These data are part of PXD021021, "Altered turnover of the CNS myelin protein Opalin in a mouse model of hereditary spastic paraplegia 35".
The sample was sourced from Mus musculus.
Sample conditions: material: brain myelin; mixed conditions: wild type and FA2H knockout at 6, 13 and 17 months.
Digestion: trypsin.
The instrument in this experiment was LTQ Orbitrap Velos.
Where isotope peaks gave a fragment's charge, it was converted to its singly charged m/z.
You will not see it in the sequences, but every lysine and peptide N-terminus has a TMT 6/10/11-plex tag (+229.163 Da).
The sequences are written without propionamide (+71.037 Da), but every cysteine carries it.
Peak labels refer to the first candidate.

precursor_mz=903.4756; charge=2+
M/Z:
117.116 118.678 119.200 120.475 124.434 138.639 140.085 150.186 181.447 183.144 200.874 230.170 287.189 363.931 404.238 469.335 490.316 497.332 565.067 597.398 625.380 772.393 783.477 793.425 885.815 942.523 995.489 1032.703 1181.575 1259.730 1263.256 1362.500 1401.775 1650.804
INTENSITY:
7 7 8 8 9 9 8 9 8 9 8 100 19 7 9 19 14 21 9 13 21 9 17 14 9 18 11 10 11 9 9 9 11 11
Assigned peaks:
y2 +NK 490.316
y6 995.489
y7 +W 1181.575
b1 +G 287.189
b3 +PI 497.332
b4 +Q 625.380
b6 +WM 942.523
a3 469.335
a4 597.398
intact tag 230.170
Suggested sequence: GPIQWMACENK
Estimated confidence: 99%
Mods: only the fixed ones
Molecular formula: C74[13C]8H130N18[15N]2O21S2
Precursor error: -0.2 ppm
Explained intensity: 53%
Backbone bonds with an ion: 6 of 10
Source protein: Voltage-dependent calcium channel subunit alpha-2/delta-1 (Cacna2d1, O08532)
Species: Mus musculus
Precursor neutral mass: 1804.937 Da
Order not fixed by the main ion series: P2-I3, A7-E9, N10-K11